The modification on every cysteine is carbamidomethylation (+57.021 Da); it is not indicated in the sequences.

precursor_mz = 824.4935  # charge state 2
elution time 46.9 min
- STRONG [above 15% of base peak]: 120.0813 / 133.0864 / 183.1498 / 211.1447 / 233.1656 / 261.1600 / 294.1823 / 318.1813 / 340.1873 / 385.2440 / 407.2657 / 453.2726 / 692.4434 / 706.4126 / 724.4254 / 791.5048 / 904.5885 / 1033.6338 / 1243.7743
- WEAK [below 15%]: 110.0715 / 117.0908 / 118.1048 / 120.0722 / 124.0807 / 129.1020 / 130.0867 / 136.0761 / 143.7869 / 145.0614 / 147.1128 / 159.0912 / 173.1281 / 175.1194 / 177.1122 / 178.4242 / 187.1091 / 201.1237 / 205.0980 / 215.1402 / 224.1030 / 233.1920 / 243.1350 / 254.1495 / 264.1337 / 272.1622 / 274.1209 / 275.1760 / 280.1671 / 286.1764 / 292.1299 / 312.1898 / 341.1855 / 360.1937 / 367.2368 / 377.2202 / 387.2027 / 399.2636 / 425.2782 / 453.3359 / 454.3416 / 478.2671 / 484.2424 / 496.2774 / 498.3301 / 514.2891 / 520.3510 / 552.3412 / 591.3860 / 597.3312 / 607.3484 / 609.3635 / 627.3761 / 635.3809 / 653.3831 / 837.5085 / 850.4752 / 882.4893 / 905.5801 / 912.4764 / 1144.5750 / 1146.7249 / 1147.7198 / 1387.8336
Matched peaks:
y1 +K	147.1128
y2 +F	294.1823
y3 +I	407.2657
y4 +L	520.3510
y5 +A	591.3860
y6 +T	692.4434
y7 +V	791.5048
y8 +I	904.5885
y9 +E	1033.6338
y10 +I	1146.7249
y11 +P	1243.7743
y13 +GS	1387.8336
b2 +LF	261.1600
b3 +G	318.1813
y1-H2O	129.1020
y1-NH3	130.0867
b4-H2O	387.2027
b6-H2O	597.3312
a2	233.1656
int GS	145.0614
int VT-CO	173.1281
int PI-CO	183.1498
int VT	201.1237
int FG	205.0980
int PI	211.1447
int IE-CO	215.1402
int IE	243.1350
int VTA-H2O	254.1495
int VTA	272.1622
int FGS-H2O	274.1209
int TAL	286.1764
int FGS	292.1299
int PIE	340.1873
int IVTA	385.2440
int TALI	399.2636
int PIEI	453.2726
int PIEIV	552.3412
imm. F	120.0813
Candidate: LFGSPIEIVTALIFK [near certain]
Modified residues: none
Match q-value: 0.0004
Observed mass: 1646.972 Da
Order not fixed by the main ion series: L1-F2

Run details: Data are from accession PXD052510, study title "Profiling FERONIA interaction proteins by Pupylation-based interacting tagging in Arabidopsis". The specimen is from Arabidopsis thaliana. Recorded for this sample: strain: Col-0; extract: anti-FLAG immunoprecipitation of pupylated proteins. Protein digestion was performed with trypsin. Spectra were acquired by HCD fragmentation; the instrument was Orbitrap Fusion Lumos.